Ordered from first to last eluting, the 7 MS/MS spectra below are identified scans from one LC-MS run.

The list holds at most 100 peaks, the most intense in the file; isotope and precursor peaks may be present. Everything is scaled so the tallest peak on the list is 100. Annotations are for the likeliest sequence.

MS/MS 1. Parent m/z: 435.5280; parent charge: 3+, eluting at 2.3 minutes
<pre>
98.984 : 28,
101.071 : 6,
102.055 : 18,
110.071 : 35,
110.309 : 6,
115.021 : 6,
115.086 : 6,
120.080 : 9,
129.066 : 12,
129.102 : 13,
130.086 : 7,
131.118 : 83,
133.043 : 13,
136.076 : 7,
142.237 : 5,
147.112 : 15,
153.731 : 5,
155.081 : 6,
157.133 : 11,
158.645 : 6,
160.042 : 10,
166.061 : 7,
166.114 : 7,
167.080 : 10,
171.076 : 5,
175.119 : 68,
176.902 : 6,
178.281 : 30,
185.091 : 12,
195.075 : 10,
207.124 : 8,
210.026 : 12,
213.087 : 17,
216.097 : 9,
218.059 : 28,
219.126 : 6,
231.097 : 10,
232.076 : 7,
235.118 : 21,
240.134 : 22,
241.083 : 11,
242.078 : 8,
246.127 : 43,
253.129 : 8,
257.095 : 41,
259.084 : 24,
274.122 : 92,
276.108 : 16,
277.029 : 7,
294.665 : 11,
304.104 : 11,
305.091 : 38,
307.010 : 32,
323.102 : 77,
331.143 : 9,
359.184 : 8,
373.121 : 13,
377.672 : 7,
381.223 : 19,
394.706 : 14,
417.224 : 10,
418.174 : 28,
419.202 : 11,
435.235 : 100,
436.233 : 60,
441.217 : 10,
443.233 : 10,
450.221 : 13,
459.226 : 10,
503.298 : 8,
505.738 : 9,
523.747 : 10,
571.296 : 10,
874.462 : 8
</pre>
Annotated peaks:
175.119	y1
166.114	y2++
294.665	y4++
359.184	y5++
394.706	y6++
459.226	y7++
523.747	y8++
443.233	y3-NH3
571.296	y4-NH3
450.221	y7-H2O++
241.083	b2-H2O
102.055	a1
231.097	a2
101.071	Imm-Q
Call: EEEEAEQERR - 0.99
Formula: C50H81N17O24 | Precursor error: -1.4 ppm | Explained intensity: 15% | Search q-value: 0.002 | Observed mass: 1303.562 Da

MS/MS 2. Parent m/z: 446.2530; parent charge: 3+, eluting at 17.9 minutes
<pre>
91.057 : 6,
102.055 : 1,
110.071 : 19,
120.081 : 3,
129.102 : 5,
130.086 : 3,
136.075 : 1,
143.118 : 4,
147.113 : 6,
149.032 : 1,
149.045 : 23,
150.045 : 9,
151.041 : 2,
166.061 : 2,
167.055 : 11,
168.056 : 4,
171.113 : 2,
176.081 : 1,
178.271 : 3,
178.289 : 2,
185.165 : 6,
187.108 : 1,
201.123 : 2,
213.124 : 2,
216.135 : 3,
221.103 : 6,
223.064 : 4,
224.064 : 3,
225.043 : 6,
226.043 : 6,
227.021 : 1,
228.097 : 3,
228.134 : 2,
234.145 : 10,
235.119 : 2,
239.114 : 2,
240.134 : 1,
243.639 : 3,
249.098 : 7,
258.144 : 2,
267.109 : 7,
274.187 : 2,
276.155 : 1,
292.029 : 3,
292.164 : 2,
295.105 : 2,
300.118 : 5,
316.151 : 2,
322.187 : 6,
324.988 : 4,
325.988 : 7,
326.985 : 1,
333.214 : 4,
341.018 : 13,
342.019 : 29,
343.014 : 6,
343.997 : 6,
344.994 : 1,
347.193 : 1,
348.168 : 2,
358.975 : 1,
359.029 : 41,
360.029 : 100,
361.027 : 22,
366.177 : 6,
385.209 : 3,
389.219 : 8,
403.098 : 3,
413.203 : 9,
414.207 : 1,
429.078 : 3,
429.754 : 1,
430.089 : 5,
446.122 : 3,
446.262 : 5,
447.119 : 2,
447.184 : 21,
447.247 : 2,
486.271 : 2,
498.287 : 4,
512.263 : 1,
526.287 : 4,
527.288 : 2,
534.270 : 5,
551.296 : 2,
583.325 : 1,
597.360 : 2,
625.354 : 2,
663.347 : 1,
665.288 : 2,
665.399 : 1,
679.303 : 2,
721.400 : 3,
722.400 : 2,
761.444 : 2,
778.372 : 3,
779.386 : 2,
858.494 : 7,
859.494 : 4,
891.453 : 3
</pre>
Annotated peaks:
147.113	y1
234.145	y2
333.214	y3
761.444	y7
858.494	y8
429.754	y8++
498.287	y9++
240.134	b4++
663.347	b6
778.372	b7
891.453	b8
129.102	y1-H2O
130.086	y1-NH3
216.135	y2-H2O
185.165	a2
102.055	Imm-E
110.071	Imm-H
859.494	y8 iso1
Call: IVEHPSDLIVSK - 0.90
Formula: C60H101N15O19 | Precursor error: -2.0 ppm | Explained intensity: 15% | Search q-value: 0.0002 | Observed mass: 1335.737 Da

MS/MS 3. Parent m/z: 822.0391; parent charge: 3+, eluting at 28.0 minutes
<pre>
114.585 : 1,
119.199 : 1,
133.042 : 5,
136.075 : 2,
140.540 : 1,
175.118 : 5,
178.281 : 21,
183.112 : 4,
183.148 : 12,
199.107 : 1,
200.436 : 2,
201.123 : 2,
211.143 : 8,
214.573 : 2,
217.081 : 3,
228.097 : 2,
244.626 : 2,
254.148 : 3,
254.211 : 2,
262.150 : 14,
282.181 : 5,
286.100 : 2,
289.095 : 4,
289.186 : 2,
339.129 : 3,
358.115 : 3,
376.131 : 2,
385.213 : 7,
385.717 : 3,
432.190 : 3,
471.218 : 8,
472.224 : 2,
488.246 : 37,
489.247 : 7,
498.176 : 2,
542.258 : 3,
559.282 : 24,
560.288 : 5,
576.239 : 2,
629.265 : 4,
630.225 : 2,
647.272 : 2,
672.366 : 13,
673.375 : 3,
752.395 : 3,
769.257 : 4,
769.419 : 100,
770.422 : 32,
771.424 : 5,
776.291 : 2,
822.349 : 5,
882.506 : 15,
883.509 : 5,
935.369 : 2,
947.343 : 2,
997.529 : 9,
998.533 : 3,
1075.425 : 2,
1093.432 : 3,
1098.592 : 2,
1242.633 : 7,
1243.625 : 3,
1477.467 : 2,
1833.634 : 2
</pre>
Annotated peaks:
175.118	y1
262.150	y2
488.246	y4
244.626	y4++
559.282	y5
672.366	y6
769.419	y7
385.213	y7++
882.506	y8
997.529	y9
1242.633	y12
201.123	b2
432.190	b4
576.239	b6
935.369	b9
1093.432	b11
471.218	y4-NH3
542.258	y5-NH3
752.395	y7-NH3
183.112	b2-H2O
254.148	b3-H2O
629.265	b7-H2O
1075.425	b11-H2O
183.148	int(LP-CO)
211.143	int(LP)
217.081	int(TD)
282.181	int(PLA)
289.095	int(C(+57.02)Q)
133.042	Imm-C(cam)
385.717	y7++ iso1
472.224	y4-NH3 iso1
489.247	y4 iso1
560.288	y5 iso1
673.375	y6 iso1
770.422	y7 iso1
771.424	y7 iso2
883.509	y8 iso1
998.533	y9 iso1
1243.625	y12 iso1
Call: LSAC(+57.02)GSAC(+57.02)QGTEGSTDLPLAPESR - 0.99
Formula: C98H162N30O40S2 | Precursor error: -2.1 ppm | Explained intensity: 84% | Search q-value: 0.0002 | Observed mass: 2463.095 Da

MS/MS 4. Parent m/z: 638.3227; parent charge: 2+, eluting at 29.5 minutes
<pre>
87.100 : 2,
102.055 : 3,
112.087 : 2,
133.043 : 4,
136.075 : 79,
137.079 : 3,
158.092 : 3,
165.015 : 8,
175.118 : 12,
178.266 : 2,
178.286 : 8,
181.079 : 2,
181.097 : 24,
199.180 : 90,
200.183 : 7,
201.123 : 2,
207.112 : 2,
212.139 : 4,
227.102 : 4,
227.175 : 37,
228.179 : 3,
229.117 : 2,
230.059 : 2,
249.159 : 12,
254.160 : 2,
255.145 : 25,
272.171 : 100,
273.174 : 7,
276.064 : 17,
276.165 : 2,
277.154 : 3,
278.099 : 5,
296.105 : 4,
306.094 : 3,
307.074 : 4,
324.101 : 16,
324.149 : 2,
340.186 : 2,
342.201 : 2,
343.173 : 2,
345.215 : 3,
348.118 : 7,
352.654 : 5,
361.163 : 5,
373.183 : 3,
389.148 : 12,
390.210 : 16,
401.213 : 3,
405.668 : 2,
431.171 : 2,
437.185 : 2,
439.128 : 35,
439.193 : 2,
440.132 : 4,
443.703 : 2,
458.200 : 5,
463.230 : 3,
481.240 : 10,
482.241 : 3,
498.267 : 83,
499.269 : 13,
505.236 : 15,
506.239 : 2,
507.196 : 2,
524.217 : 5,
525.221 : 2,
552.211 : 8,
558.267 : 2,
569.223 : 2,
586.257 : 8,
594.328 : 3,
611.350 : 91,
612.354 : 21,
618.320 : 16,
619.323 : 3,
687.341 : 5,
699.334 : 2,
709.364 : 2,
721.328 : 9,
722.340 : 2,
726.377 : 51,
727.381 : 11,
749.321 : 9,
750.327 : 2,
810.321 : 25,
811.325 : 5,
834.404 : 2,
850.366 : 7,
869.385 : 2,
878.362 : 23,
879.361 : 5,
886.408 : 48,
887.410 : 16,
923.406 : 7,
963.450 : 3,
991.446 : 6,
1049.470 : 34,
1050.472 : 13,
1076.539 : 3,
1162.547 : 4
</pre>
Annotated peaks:
175.118	y1
437.185	y3
886.408	y7
443.703	y7++
1049.470	y8
1162.547	y9
227.175	b2
158.092	y1-NH3
373.183	y3-CH4SO
869.385	y7-NH3
199.180	a2
112.087	Imm-R-NH3
136.075	Imm-Y
137.079	Imm-Y iso1
200.183	a2 iso1
228.179	b2 iso1
887.410	y7 iso1
1050.472	y8 iso1
Call: LIYYASKDM(+15.99)R - 0.90
Formula: C57H90N14O17S | Precursor error: -1.6 ppm | Explained intensity: 30% | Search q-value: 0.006 | Observed mass: 1274.631 Da

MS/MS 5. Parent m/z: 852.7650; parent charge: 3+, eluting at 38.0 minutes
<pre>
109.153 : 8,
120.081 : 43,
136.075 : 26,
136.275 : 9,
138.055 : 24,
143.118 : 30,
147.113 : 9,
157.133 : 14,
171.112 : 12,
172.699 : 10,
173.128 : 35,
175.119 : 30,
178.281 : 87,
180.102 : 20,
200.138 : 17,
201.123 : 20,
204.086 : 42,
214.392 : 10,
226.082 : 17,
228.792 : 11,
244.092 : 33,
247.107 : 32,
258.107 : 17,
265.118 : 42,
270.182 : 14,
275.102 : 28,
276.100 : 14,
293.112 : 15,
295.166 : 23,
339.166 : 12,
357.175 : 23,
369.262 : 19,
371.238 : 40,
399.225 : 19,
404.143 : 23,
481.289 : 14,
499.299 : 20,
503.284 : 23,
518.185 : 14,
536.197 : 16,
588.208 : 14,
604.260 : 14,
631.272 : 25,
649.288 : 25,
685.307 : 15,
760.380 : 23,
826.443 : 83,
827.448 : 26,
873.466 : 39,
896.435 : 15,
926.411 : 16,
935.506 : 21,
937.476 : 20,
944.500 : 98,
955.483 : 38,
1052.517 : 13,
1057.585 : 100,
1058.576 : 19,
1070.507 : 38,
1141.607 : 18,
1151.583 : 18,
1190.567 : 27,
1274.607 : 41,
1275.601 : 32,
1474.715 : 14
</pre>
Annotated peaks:
175.119	y1
371.238	y3
499.299	y4
826.443	y7
955.483	y8
1070.507	y9
1274.607	y11
1474.715	y13
369.262	b3
935.506	b10
481.289	y4-H2O
937.476	y8-H2O
1151.583	b12-H2O
120.081	Imm-F
827.448	y7 iso1
1275.601	y11 iso1
Call: VLRPPGGGSNFSLGFDEPTEQPVR - 0.90
Formula: C113H174N32O36 | Precursor error: -1.4 ppm | Explained intensity: 29% | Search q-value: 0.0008 | Observed mass: 2555.273 Da

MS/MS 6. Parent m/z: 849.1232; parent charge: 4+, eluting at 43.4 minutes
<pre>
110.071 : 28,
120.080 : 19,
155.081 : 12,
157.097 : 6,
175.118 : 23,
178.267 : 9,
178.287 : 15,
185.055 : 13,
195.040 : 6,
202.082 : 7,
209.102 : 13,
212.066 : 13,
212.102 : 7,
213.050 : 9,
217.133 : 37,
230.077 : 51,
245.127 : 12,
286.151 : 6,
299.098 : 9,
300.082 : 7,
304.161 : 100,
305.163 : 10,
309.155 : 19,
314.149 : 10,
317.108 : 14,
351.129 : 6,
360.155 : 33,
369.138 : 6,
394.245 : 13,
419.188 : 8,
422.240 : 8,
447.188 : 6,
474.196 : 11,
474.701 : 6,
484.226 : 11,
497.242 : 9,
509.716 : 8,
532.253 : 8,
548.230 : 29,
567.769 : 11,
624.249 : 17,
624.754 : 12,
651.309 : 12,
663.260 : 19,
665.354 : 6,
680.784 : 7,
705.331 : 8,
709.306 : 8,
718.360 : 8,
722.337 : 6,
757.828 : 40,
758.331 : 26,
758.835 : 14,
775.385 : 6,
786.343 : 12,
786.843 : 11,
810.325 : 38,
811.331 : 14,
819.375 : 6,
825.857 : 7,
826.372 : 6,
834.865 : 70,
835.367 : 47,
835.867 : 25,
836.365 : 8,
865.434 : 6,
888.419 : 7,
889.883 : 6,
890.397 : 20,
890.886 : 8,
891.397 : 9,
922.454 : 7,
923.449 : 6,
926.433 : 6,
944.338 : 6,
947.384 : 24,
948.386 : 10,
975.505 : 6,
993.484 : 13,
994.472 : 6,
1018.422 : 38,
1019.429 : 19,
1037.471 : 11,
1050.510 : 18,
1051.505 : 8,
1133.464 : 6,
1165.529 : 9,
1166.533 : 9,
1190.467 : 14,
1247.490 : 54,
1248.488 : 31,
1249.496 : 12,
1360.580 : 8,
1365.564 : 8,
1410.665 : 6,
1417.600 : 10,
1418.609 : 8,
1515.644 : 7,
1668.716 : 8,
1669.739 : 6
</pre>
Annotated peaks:
175.118	y1
304.161	y2
419.188	y3
548.230	y4
663.260	y5
810.325	y6
947.384	y7
474.196	y7++
1018.422	y8
509.716	y8++
1190.467	y10
1247.490	y11
624.249	y11++
1360.580	y12
680.784	y12++
1417.600	y13
709.306	y13++
757.828	y14++
786.343	y15++
1668.716	y16
834.865	y16++
230.077	b2
317.108	b3
286.151	y2-H2O
825.857	y16-H2O++
889.883	y17-H2O++
212.066	b2-H2O
213.050	b2-NH3
299.098	b3-H2O
300.082	b3-NH3
202.082	a2
155.081	int(GP)
209.102	int(AH)
212.102	int(GPG)
217.133	int(PF-CO)
245.127	int(PF)
309.155	int(PGPG)
360.155	int(PFD)
422.240	int(PGPGI)
447.188	int(SPFD)
484.226	int(HAFQ)
110.071	Imm-H
120.080	Imm-F
305.163	y2 iso1
474.701	y7++ iso1
624.754	y11++ iso1
758.331	y14++ iso1
758.835	y14++ iso2
786.843	y15++ iso1
811.331	y6 iso1
835.367	y16++ iso1
835.867	y16++ iso2
836.365	y16++ iso3
948.386	y7 iso1
1019.429	y8 iso1
1248.488	y11 iso1
1249.496	y11 iso2
1418.609	y13 iso1
Call: DNSPFDGPGGNLAHAFQPGPGIGGDAHFDEDER - 0.99
Formula: C146H205N43O52 | Precursor error: -2.4 ppm | Explained intensity: 76% | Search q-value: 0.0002 | Observed mass: 3392.464 Da

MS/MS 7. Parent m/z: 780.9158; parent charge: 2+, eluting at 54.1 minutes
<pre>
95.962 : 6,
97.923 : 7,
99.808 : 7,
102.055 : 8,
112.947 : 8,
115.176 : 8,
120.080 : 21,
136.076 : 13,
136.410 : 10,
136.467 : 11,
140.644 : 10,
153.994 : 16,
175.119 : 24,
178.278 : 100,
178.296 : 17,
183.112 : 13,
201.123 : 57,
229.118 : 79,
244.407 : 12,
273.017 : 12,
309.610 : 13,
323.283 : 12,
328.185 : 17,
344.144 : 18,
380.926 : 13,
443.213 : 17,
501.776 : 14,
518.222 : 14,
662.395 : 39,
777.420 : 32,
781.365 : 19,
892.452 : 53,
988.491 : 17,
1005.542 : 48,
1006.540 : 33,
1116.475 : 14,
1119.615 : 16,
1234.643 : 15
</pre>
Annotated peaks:
175.119	y1
662.395	y5
777.420	y6
892.452	y7
1005.542	y8
229.118	b2
328.185	b3
443.213	b4
201.123	a2
344.144	int(EVD)
102.055	Imm-E
120.080	Imm-F
1006.540	y8 iso1
Call: VEVDIIDDNFILR - 0.99
Formula: C70H113N17O23 | Precursor error: -1.6 ppm | Explained intensity: 53% | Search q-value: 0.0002 | Observed mass: 1559.817 Da

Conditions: The specimen is from Homo sapiens. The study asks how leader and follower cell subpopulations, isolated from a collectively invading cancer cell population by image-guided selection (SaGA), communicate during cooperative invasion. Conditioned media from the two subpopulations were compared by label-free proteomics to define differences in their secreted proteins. Conditions of this sample: material: conditioned medium; strain: leader subpopulation. Proteins were proteolysed with trypsin. Recorded with HCD fragmentation (instrument: Thermo Orbitrap Fusion Lumos Tribrid).